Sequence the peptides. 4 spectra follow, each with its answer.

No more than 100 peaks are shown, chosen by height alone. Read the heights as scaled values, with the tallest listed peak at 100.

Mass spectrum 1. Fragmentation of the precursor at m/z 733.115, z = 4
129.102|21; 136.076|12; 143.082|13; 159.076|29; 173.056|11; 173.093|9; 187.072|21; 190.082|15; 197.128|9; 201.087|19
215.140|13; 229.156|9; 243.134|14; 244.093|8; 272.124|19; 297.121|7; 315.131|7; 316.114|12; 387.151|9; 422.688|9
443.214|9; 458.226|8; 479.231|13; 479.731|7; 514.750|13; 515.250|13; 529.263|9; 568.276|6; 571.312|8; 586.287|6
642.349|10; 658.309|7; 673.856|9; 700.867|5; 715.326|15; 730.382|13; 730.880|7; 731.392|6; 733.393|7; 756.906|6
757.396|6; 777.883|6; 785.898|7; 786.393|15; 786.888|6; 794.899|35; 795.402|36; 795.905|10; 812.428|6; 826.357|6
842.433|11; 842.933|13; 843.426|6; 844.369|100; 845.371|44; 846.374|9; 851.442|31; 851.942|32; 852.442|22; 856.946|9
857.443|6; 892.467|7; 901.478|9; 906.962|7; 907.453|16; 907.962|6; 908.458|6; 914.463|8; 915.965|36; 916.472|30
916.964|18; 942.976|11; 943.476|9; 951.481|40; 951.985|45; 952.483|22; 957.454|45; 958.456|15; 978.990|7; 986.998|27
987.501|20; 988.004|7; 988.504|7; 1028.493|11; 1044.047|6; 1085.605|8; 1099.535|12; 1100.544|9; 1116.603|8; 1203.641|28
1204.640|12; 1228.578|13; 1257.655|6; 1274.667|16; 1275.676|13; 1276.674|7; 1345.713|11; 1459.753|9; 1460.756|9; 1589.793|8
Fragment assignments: 190.082 -> y2, 901.478 -> y8, 1116.603 -> y10, 1203.641 -> y11, 1274.667 -> y12, 1345.713 -> y13, 1459.753 -> y14, 730.382 -> y14(2+), 794.899 -> y15(2+), 851.442 -> y16(2+), 915.965 -> y17(2+), 951.481 -> y18(2+), 986.998 -> y19(2+), 187.072 -> b2, 316.114 -> b3, 387.151 -> b4, 586.287 -> b6, 715.326 -> b7, 844.369 -> b8, 422.688 -> b8(2+), 957.454 -> b9, 479.231 -> b9(2+), 1028.493 -> b10, 514.750 -> b10(2+), 1099.535 -> b11, 1228.578 -> b12, 173.056 -> y2-17, 812.428 -> y7-18, 1257.655 -> y12-17, 785.898 -> y15-18(2+), 786.393 -> y15-17(2+), 842.433 -> y16-18(2+), 842.933 -> y16-17(2+), 906.962 -> y17-18(2+), 907.453 -> y17-17(2+), 942.976 -> y18-17(2+), 568.276 -> b6-18, 826.357 -> b8-18, 159.076 -> a2, 143.082 -> int(AA), 173.093 -> int(AE-28), 201.087 -> int(AE), 215.140 -> int(EI-28), 243.134 -> int(EI), 244.093 -> int(EN), 272.124 -> int(AEA), 297.121 -> int(ENA-18), 315.131 -> int(ENA), 443.214 -> int(AEEI), 458.226 -> int(KAEE), 479.731 -> b9(2+)+i, 515.250 -> b10(2+)+i, 730.880 -> y14(2+)+i, 786.888 -> y15-17(2+)+i, 795.402 -> y15(2+)+i, 795.905 -> y15(2+)+2i, 845.371 -> b8+i, 846.374 -> b8+2i, 851.942 -> y16(2+)+i, 852.442 -> y16(2+)+2i, 907.962 -> y17-17(2+)+i, 908.458 -> y17-17(2+)+2i, 916.472 -> y17(2+)+i, 943.476 -> y18-17(2+)+i, 951.985 -> y18(2+)+i, 952.483 -> y18(2+)+2i, 958.456 -> b9+i, 987.501 -> y19(2+)+i, 988.004 -> y19(2+)+2i, 988.504 -> y19(2+)+3i, 1100.544 -> b11+i, 1204.640 -> y11+i, 1275.676 -> y12+i, 1276.674 -> y12+2i, 1460.756 -> y14+i
ID: DAEAKAEEIAAEIENAASSKARIELENG - 99%

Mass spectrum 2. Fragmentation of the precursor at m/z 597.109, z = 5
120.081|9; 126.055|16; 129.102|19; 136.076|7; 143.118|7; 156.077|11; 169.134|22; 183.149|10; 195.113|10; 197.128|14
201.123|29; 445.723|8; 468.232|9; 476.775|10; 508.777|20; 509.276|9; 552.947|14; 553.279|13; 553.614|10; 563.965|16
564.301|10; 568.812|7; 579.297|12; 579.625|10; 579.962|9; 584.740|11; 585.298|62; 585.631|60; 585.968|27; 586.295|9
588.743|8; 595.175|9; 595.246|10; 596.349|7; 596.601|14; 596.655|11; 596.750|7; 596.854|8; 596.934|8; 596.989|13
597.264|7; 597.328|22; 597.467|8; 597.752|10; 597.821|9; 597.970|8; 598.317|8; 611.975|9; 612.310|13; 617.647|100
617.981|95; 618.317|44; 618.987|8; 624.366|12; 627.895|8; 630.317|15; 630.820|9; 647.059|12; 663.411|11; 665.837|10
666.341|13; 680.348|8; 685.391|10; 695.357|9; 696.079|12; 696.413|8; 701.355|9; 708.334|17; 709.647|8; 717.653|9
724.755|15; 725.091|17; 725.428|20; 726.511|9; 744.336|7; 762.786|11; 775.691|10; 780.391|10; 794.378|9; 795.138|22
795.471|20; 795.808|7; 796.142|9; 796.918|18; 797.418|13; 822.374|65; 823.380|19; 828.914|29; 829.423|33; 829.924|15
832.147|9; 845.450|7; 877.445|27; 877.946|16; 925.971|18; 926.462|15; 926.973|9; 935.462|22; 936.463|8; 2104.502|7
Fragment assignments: 508.777 -> y8(2+), 630.317 -> y10(2+), 665.837 -> y11(2+), 701.355 -> y12(2+), 780.391 -> y14(2+), 828.914 -> y15(2+), 552.947 -> y15(3+), 877.445 -> y16(2+), 585.298 -> y16(3+), 925.971 -> y17(2+), 617.647 -> y17(3+), 595.246 -> b5, 708.334 -> b6, 822.374 -> b7, 935.462 -> b8, 468.232 -> b8(2+), 476.775 -> y8-64(2+), 598.317 -> y10-64(2+), 796.918 -> y15-64(2+), 845.450 -> y16-64(2+), 794.378 -> a7, 169.134 -> int(PV-28), 195.113 -> int(PP), 197.128 -> int(PV), 509.276 -> y8(2+)+i, 553.279 -> y15(3+)+i, 553.614 -> y15(3+)+2i, 585.631 -> y16(3+)+i, 585.968 -> y16(3+)+2i, 617.981 -> y17(3+)+i, 618.317 -> y17(3+)+2i, 630.820 -> y10(2+)+i, 666.341 -> y11(2+)+i, 797.418 -> y15-64(2+)+i, 823.380 -> b7+i, 829.423 -> y15(2+)+i, 829.924 -> y15(2+)+2i, 877.946 -> y16(2+)+i, 936.463 -> b8+i
ID: DVHQDLNIPVPPPASAANEPNAKRQRM[+15.9949] - 99%

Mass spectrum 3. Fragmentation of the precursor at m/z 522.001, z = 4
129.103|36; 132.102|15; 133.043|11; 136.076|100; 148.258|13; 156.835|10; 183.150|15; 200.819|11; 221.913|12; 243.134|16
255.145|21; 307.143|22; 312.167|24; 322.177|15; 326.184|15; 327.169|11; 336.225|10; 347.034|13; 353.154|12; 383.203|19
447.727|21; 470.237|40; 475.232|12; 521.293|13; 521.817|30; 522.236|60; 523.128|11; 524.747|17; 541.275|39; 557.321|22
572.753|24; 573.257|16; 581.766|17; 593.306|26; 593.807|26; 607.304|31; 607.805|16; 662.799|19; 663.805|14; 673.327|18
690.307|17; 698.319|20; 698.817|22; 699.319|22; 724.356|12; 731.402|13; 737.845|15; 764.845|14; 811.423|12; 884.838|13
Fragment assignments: 255.145 -> y2, 312.167 -> y3, 383.203 -> y4, 470.237 -> y5, 541.275 -> y6, 607.304 -> b11(2+), 353.154 -> int(SAGH), 133.043 -> immonium C(cam), 607.805 -> b11(2+)+i
ID: DRGIKGDC[+57.0215]TPLMEAASAGHV - 90%

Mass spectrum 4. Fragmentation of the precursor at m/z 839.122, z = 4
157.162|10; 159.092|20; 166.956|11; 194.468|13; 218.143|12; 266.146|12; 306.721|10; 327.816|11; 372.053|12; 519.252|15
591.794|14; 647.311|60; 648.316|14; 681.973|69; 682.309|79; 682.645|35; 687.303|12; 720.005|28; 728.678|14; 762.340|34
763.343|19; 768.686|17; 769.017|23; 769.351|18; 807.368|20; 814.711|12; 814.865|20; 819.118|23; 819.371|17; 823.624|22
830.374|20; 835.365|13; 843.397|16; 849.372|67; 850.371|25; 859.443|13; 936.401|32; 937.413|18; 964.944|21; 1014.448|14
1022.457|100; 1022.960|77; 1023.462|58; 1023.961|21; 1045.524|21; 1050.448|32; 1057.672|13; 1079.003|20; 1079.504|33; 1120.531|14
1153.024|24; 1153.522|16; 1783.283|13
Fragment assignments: 519.252 -> y4, 647.311 -> y6, 762.340 -> y7, 849.372 -> y8, 936.401 -> y9, 1050.448 -> y10, 859.443 -> b7, 1045.524 -> b8, 591.794 -> b9(2+), 843.397 -> b13(2+), 964.944 -> b15(2+), 1022.457 -> b16(2+), 681.973 -> b16(3+), 1079.003 -> b17(2+), 768.686 -> b18(3+), 159.092 -> immonium W, 648.316 -> y6+i, 682.309 -> b16(3+)+i, 682.645 -> b16(3+)+2i, 763.343 -> y7+i, 769.017 -> b18(3+)+i, 769.351 -> b18(3+)+2i, 850.371 -> y8+i, 1022.960 -> b16(2+)+i, 1023.462 -> b16(2+)+2i, 1023.961 -> b16(2+)+3i, 1079.504 -> b17(2+)+i
ID: DVVRNFQWHMERSQDDIM[+15.9949]NSSDGARESQ - 90%

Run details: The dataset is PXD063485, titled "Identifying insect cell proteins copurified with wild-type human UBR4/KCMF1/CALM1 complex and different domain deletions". Species of origin: Trichoplusia ni. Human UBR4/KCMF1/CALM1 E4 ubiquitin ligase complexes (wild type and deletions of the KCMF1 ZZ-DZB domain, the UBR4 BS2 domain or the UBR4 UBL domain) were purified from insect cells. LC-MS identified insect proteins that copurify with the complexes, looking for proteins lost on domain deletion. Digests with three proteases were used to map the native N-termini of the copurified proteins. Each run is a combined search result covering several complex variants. Experimental condition: strain: High Five cells; material: purified recombinant human UBR4/KCMF1/CALM1 complex with copurified insect proteins; extract: HisTrap affinity and size-exclusion purification. Digestion of the proteins employed Asp-N. MS instrument: Orbitrap Exploris 480 | fragmentation: HCD.